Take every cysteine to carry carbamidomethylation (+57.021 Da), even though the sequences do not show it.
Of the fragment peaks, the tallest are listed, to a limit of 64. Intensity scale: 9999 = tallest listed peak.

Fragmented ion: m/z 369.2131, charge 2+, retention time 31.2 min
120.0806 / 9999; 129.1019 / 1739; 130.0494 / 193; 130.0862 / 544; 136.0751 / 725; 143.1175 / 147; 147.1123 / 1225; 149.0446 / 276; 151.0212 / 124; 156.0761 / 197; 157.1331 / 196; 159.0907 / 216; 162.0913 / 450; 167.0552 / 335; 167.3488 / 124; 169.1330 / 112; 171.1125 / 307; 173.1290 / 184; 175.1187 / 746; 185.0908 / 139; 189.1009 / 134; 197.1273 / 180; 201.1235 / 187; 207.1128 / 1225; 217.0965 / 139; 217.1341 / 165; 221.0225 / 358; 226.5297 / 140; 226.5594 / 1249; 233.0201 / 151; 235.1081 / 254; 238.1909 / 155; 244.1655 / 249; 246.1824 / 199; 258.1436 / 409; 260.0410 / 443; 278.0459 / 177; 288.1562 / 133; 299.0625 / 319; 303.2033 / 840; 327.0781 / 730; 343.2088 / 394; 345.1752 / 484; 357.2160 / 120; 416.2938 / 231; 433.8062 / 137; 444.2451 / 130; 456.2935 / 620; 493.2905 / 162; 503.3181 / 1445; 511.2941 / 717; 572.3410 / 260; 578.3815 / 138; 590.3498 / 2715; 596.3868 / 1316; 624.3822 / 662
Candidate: FSSLGVK 0.99
Mods: none; Formula: C34H56N8O10; Calculated mass: 736.4119 Da; Precursor error: -0.4 ppm; Explained intensity: 64%; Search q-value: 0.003; From protein: Dihydrolipoyl dehydrogenase (lpdA, A0ABX5QR84); Neutral mass: 736.412 Da
Peak identities: 120.0806 = Imm-F, 129.1019 = y1-H2O, 130.0862 = y1-NH3, 143.1175 = int LG-CO, 147.1123 = y1, 171.1125 = int LG, 173.1290 = int SL-CO, 201.1235 = int SL, 207.1128 = a2, 217.0965 = b2-H2O, 235.1081 = b2, 246.1824 = y2, 258.1436 = int SLG, 288.1562 = int SSL, 303.2033 = y3, 345.1752 = int SSLG, 357.2160 = int SLGV, 416.2938 = y4, 503.3181 = y5, 572.3410 = y6-H2O, 590.3498 = y6

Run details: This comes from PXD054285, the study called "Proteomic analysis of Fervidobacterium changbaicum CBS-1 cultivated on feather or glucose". The sample derives from Fervidobacterium changbaicum. The digestion used trypsin. Note that the instrument was Orbitrap Exploris 480.